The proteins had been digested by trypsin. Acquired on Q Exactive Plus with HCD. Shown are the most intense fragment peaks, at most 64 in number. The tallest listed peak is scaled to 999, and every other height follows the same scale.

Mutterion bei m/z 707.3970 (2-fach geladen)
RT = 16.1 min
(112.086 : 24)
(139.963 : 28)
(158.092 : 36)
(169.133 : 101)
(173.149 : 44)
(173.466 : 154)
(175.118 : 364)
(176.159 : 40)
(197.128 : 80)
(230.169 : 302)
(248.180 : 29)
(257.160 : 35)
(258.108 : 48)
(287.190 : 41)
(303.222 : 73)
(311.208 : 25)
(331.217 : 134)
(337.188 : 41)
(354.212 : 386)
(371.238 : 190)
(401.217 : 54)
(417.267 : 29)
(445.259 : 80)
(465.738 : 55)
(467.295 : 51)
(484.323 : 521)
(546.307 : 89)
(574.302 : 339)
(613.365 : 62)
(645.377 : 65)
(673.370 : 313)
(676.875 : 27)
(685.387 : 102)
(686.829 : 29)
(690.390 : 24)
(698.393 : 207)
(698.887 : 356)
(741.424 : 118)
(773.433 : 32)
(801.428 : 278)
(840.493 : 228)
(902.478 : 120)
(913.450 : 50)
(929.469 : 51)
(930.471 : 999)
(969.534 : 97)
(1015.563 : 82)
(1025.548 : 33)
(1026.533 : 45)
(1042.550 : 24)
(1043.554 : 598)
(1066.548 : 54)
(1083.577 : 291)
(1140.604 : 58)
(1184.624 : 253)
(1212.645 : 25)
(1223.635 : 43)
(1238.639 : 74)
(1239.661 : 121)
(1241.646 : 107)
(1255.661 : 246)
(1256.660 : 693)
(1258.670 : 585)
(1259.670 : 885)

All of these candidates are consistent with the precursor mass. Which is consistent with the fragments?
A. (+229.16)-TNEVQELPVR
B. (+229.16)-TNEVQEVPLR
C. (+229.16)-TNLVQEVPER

Candidate A. The counts of b and y ions that match are 16 for A, 14 for B and 7 for C.

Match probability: 99%
Identified fragments: 175.118 y1; 371.238 y3; 484.323 y4; 613.365 y5; 741.424 y6; 840.493 y7; 969.534 y8; 1083.577 y9; 331.217 b1; 445.259 b2; 574.302 b3; 673.370 b4; 801.428 b5; 930.471 b6; 1043.554 b7; 1140.604 b8; 158.092 y1-NH3; 257.160 y2-NH3; 354.212 y3-NH3; 467.295 y4-NH3; 1066.548 y9-NH3; 913.450 b6-NH3; 1025.548 b7-H2O; 1026.533 b7-NH3; 303.222 a1; 417.267 a2; 546.307 a3; 645.377 a4; 773.433 a5; 902.478 a6; 1015.563 a7; 698.393 parent-H2O++; 698.887 parent-NH3++; 169.133 int PV-CO; 197.128 int PV; 258.108 int QE; 112.086 immonium R-NH3; 230.169 intact tag